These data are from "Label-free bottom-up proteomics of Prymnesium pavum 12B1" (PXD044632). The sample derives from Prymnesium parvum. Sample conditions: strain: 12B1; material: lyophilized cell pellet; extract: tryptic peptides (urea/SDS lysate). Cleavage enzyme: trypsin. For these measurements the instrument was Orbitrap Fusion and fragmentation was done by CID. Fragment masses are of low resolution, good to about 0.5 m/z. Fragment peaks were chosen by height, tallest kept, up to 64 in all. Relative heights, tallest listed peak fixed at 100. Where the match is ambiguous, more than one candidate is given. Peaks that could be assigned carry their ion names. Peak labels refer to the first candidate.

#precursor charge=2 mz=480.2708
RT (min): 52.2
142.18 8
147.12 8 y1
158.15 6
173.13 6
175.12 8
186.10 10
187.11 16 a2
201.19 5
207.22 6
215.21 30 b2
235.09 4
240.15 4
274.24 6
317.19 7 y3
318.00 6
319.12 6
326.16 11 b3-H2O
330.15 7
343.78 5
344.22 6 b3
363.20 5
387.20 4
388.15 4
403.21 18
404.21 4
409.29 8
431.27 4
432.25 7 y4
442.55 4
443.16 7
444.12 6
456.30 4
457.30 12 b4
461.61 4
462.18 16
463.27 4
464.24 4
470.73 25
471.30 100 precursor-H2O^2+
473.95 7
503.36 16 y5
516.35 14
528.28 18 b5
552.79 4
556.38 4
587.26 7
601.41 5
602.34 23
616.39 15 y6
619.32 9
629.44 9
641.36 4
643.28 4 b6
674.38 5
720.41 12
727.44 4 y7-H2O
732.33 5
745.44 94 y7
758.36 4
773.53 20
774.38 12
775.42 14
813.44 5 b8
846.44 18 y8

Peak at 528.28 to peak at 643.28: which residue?
Gap 115.00: aspartate (D), residue mass 115.03.

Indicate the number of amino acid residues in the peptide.
The peptide is 9 residues long.

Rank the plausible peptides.
ITELADGIK, 0.99

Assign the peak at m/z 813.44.
The ion b8 accounts for m/z 813.44: the first 8 residues (ITELADGI), charge 1+.

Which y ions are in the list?
y1, y3, y4, y5, y6, y7 and y8.

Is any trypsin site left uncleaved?
Missed cleavages: none.